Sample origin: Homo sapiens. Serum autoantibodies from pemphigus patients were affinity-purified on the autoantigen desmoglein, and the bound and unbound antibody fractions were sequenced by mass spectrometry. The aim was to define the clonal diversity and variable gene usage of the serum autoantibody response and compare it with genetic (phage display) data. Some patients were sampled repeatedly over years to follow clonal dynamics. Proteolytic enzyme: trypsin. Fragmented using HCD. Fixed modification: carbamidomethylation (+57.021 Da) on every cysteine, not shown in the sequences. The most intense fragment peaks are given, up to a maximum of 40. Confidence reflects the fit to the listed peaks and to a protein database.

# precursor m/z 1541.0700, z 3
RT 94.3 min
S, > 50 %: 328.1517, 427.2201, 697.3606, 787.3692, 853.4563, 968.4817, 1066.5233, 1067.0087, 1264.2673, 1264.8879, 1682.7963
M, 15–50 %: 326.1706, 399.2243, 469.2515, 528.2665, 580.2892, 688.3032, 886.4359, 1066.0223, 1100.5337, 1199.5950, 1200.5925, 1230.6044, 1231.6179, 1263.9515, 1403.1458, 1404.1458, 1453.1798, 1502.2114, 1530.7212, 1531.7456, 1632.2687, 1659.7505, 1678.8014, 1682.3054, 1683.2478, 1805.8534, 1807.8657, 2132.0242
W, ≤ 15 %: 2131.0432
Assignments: 326.17 int PEV | 328.15 int TPE | 427.22 int TPEV | 469.25 y4 | 697.36 y6 | 853.46 y8 | 968.48 y9 | 1066.02 y18++ | 1066.52 y18++ isotope | 1230.60 y11 | 1231.62 y11 isotope | 1530.72 y13 | 1805.85 y15 | 2131.04 y18
Assignment: DTLM[Oxidation]ISRTPEVTCVVVDVSQEDPEVQFNWYVDGVEVHNAK
Estimated probability: 60%
Precursor neutral mass: 4620.188 Da